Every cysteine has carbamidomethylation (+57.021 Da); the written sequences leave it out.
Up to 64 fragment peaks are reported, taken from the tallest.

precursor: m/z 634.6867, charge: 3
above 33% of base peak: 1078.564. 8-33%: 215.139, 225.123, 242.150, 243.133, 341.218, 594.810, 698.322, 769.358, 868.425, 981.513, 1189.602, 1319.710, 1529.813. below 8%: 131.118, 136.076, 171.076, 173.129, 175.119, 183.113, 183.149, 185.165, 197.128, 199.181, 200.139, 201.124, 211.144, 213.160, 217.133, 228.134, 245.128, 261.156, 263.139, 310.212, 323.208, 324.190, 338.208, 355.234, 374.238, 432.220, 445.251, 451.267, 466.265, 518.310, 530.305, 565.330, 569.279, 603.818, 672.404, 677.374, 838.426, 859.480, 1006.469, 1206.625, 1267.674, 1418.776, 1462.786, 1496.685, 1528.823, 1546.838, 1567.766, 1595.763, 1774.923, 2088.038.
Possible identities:
1) ELIQVIQPLVAEHQER (99%)
Modified residues: none
Molecular formula: C84H140N24O26
Precursor error: +0.6 ppm
Matched intensity: 80%
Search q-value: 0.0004
Taxon: Nematostella vectensis
Measured neutral mass: 1901.038 Da
Order not fixed by the main ion series: E1-L2, Q14-E15
Fragment matches: y1 = 175.119; y3 = 432.220; y4 = 569.279; y5 = 698.322; y6 = 769.358; y7 = 868.425; y8 = 981.513; y9 = 1078.564; y10 = 1206.625; y10^2 = 603.818; y11 = 1319.710; y12 = 1418.776; y13 = 1546.838; b2 = 243.133; y10-17 = 1189.602; y10-18^2 = 594.810; y13-18 = 1528.823; y13-17 = 1529.813; b2-18 = 225.123; b3-18 = 338.208; b4-18 = 466.265; b5-18 = 565.330; a2 = 215.139; internal-PL-28 = 183.149; internal-VI-28 = 185.165; internal-QV-28 = 200.139; internal-PL = 211.144; internal-VI = 213.160; internal-QV = 228.134; internal-IQ = 242.150; internal-PLV = 310.212; internal-IQV = 341.218; internal-LIQ = 355.234

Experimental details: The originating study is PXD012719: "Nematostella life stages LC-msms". Origin (species): Nematostella vectensis. The protease used was trypsin. MS used: Q Exactive. Note that fragments of known charge are reported as if singly charged.